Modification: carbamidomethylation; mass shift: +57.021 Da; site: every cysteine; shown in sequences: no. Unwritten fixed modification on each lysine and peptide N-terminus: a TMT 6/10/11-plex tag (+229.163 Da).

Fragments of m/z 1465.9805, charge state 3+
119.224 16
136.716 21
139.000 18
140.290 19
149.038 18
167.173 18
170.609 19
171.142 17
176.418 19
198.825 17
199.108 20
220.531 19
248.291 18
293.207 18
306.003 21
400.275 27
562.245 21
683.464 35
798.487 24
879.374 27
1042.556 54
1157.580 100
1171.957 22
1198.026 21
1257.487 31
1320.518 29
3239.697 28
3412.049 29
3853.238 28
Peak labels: b2+ (400.28), b5+ (683.46), b6+ (798.49), b8+ (1042.56), b9+ (1157.58)
Ranked matches:
1. LGLGIDEDDPTADDTSAAVTEEM[+15.9949]PPLEGDDDTSRMEEVD (very low)
2. LGLGIDEDDPTADDTSAAVTEEMPPLEGDDDTSRM[+15.9949]EEVD (very low)
Too few site-determining ions to place the modification firmly.
Precursor neutral mass: 4394.920 Da

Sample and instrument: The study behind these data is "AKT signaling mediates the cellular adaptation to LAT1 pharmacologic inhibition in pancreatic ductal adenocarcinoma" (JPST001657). The sample under study is from Homo sapiens. Sample conditions: strain: MIA PaCa-2; material: cells. Protein cleavage by trypsin. Instrument: Q Exactive.